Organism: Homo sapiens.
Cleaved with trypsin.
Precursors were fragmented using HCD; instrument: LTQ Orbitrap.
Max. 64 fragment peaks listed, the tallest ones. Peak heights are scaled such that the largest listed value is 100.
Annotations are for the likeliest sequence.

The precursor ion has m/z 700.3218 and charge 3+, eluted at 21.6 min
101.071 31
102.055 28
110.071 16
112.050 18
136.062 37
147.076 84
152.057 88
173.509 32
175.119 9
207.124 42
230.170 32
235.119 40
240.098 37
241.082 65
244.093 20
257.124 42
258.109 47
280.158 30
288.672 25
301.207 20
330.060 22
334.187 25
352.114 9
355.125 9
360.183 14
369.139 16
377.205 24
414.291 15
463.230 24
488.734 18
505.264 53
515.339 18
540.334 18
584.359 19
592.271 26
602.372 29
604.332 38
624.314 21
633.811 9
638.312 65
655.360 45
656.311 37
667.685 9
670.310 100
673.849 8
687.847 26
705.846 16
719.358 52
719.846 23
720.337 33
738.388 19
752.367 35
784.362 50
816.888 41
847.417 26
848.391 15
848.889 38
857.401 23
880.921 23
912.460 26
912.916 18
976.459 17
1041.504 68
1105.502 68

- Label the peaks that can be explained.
    670.310 b9^2
  147.076 y1
  1041.504 b7-CH4SO
  1105.502 b7
  505.264 b2
  719.358 b4
  784.362 b11^2
  258.109 y2-NH3
  655.360 b4-CH4SO
  257.124 y2-H2O
  848.889 b12^2
  604.332 b3
  230.170 intact tag
  101.071 immonium Q
  102.055 immonium E
  847.417 b5
  912.460 b6-CH4SO
  592.271 internal-PHVEE
  334.187 internal-PHV
  377.205 b1
  463.230 internal-EPHV
  719.846 b10^2
  540.334 b3-CH4SO
  912.916 b13^2
  976.459 b6
  110.071 immonium H

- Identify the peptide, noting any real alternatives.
  [TMT6plex]-M[Oxidation]QVDQEEPHVEEQQQ (prob. 99%)